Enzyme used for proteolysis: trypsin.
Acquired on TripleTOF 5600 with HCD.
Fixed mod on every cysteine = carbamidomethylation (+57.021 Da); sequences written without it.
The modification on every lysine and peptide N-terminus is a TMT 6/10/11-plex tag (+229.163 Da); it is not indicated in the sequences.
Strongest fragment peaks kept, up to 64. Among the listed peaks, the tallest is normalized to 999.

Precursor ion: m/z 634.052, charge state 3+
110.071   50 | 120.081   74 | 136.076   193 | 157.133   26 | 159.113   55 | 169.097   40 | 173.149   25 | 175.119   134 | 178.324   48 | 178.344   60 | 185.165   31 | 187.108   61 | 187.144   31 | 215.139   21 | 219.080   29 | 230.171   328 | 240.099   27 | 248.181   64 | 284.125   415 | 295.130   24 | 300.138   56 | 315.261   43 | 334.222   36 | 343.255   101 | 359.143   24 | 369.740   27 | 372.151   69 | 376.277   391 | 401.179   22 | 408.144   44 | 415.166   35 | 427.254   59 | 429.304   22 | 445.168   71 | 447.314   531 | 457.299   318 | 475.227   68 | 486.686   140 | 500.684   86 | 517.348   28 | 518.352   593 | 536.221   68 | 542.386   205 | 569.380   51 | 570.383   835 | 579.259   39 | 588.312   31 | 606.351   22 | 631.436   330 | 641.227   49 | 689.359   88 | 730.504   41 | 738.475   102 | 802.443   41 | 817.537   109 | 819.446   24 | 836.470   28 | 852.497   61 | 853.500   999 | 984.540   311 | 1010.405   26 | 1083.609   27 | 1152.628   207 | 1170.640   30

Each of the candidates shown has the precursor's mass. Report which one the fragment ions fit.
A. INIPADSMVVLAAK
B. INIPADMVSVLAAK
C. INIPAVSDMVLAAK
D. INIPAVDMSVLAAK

INIPADMVSVLAAK, option B.

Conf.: very high
Ion assignments:
mz,ion
159.11,int VS-CO
169.10,int PA
187.11,int VS
230.17,cleaved tag
284.13,int PAD
315.26,a1
343.26,b1
376.28,y1
415.17,int PADM
429.30,a2
447.31,y2
457.30,b2
518.35,y3
542.39,a3
570.38,b3
631.44,y4
730.50,y5
738.48,b5
817.54,y6
836.47,b6-NH3
853.50,b6
984.54,b7
1083.61,b8
1152.63,b9-H2O
1170.64,b9